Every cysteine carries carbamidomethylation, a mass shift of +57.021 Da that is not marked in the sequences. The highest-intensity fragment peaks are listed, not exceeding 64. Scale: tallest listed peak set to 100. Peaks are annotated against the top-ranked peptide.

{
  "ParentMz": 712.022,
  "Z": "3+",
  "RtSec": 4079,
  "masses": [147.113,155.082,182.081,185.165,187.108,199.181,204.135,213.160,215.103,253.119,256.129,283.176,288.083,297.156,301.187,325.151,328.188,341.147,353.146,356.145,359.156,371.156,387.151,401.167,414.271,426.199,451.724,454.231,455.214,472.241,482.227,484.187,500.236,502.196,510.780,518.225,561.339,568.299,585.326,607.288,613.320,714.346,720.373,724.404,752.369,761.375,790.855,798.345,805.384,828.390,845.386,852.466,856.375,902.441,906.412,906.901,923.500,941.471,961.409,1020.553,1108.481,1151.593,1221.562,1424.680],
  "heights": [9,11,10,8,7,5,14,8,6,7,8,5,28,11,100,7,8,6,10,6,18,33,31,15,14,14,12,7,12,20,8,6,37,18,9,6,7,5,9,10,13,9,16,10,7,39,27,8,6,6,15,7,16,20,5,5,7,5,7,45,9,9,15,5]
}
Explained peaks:
y1 +K 147.113
y2 +G 204.135
y3 +P 301.187
y4 +L 414.271
y5 +F 561.339
y6 +Y 724.404
y7 +Q 852.466
y8 +A 923.500
y9 +P 1020.553
y9(2+) 510.780
y10 +M 1151.593
y13 +GTD 1424.680
y14(2+) +P 761.375
b3 +GDD 288.083
b4 +V 387.151
b5 +L 500.236
b6 +I 613.320
y2-NH3 187.108
y3-H2O 283.176
y14-H2O(2+) 752.369
b5-H2O 482.227
a4 359.156
a5 472.241
a6 585.326
PG internal 155.082
VL-CO internal 185.165
VL internal 213.160
DV internal 215.103
PGT internal 256.129
PAQ internal 297.156
DVL internal 328.188
PGTD internal 371.156
PGTDM internal 502.196
PAQYF internal 607.288
PAQYFL internal 720.373
Peptide matches:
1. GDDVLIPGTDMPAQYFLPGK (confident)
Modifications: none; Monoisotopic mass: 2133.0452 Da; Bonds covered: 15 of 19; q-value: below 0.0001; Organism: Photorhabdus laumondii; Neutral mass: 2133.044 Da

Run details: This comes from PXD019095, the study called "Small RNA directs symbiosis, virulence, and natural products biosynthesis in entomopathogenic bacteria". Sampled organism(s): Photorhabdus laumondii. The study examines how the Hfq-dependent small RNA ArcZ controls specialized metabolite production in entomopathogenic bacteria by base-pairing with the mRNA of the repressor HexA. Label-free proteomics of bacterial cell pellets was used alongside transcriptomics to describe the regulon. Protease used: trypsin. Spectrometer: Q Exactive.